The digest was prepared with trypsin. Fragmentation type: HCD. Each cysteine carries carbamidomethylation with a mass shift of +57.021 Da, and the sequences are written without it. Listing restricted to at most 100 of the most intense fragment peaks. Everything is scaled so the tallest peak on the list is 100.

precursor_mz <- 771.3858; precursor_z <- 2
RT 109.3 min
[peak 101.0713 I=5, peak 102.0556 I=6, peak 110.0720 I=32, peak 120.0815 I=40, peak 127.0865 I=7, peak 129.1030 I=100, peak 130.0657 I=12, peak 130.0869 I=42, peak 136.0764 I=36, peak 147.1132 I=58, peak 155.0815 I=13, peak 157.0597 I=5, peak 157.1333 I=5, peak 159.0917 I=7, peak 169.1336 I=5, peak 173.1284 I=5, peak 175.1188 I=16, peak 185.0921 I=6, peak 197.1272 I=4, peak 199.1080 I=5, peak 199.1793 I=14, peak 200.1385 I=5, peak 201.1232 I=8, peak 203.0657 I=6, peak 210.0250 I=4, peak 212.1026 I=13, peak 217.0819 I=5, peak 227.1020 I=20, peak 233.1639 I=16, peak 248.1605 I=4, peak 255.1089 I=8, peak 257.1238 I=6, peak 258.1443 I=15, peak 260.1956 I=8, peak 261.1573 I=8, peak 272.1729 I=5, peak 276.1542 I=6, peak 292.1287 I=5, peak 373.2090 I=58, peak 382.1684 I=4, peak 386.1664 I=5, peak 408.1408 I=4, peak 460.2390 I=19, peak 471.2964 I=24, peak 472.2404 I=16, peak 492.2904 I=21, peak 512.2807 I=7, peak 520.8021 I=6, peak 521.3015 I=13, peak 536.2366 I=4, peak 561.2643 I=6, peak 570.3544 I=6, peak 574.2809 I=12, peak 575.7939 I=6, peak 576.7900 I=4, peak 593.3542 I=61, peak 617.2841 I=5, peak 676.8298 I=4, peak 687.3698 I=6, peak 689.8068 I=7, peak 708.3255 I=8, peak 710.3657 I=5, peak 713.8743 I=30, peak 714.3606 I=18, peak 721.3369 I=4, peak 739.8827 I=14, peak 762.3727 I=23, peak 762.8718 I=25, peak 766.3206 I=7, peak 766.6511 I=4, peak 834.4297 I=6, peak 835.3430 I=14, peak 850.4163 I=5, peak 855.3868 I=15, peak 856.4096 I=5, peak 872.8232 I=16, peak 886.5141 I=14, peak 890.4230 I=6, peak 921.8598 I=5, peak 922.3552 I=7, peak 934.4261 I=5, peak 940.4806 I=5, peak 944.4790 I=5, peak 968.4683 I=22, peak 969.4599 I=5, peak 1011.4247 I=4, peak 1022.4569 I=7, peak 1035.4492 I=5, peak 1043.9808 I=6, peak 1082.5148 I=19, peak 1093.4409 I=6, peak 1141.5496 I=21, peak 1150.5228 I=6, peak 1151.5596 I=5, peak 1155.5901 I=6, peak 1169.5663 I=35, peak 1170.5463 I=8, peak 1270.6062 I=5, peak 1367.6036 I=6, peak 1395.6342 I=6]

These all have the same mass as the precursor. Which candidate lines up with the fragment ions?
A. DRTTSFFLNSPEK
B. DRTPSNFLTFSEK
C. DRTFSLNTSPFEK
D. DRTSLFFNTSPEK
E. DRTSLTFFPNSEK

DRTTSFFLNSPEK, candidate A. b and y ion matches: 16 for A, 6 for B, 6 for C, 10 for D and 9 for E.

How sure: confident
Fragment assignments: 129.1030 y1-H2O+ | 147.1132 y1+ | 373.2090 y3+ | 130.0869 y1-NH3+ | 120.0815 F immonium | 1169.5663 b10+ | 713.8743 y12++ | 762.8718 precursor-NH3++ | 762.3727 precursor-H2O++ | 968.4683 b8+ | 460.2390 y4+ | 1082.5148 b9+ | 855.3868 b7+ | 258.1443 y2-H2O+ | 574.2809 y5+ | 255.1089 b2-NH3+ | 708.3255 b6+ | 689.8068 b12-NH3++ | 276.1542 y2+ | 834.4297 y7+ | 102.0556 E immonium | 687.3698 y6+ | 1395.6342 b12+ | 561.2643 b5+ | 1270.6062 y11+ | 1151.5596 b10-H2O+ | 940.4806 a8+ | 576.7900 y10-NH3++